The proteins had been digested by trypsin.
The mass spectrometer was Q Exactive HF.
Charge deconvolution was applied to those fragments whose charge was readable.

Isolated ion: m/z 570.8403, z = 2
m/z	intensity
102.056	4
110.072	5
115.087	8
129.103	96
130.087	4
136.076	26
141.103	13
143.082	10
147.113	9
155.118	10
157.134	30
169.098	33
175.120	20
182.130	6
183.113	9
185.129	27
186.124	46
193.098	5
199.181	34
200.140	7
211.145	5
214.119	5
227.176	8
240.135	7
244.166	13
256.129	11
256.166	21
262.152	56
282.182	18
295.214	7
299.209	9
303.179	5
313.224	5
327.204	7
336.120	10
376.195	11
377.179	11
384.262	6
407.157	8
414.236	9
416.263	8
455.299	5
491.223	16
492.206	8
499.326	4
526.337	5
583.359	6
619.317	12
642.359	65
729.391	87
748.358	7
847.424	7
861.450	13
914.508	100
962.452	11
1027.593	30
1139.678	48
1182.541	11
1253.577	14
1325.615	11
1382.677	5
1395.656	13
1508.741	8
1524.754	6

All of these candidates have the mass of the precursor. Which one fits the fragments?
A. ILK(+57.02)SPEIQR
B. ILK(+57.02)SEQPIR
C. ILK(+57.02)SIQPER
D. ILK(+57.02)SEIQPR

It is A, ILK(+57.02)SPEIQR. Matches among the b and y ions: 9 for A, 7 for B, 7 for C and 7 for D.

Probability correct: 90%
Annotation: 102.056: immonium E; 175.120: y1; 199.181: a2; 227.176: b2; 303.179: y2; 416.263: y3; 499.326: b4; 642.359: y5; 729.391: y6; 914.508: y7; 1027.593: y8